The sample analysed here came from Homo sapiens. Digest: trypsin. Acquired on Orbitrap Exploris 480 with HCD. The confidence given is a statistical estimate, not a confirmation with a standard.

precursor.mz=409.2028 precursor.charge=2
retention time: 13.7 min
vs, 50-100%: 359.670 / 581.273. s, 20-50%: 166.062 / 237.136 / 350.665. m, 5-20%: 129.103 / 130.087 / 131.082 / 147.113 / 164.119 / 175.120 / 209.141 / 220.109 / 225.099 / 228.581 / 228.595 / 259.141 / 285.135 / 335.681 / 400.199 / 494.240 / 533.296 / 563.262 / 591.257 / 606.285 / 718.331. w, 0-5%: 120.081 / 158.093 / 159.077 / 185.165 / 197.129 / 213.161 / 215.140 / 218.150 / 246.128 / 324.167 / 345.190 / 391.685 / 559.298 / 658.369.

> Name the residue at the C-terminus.
Residue: arginine (R).

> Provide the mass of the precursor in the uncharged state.
First m/z − 1.00728, then × 2: 816.391 Da.

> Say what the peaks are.
- 175.12: y1
- 494.24: y4
- 581.27: y5
- 718.33: y6
- 359.67: y6^2
- 237.14: b2
- 324.17: b3
- 158.09: y1-NH3
- 259.14: y2-NH3
- 563.26: y5-H2O
- 350.67: y6-H2O^2
- 209.14: a2
- 400.20: parent-H2O^2
- 225.10: internal HS

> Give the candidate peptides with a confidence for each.
* VHSSMTR 95%

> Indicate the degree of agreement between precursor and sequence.
With a calculated m/z of 409.2029, the error comes to -0.2 ppm.

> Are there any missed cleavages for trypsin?
None were missed.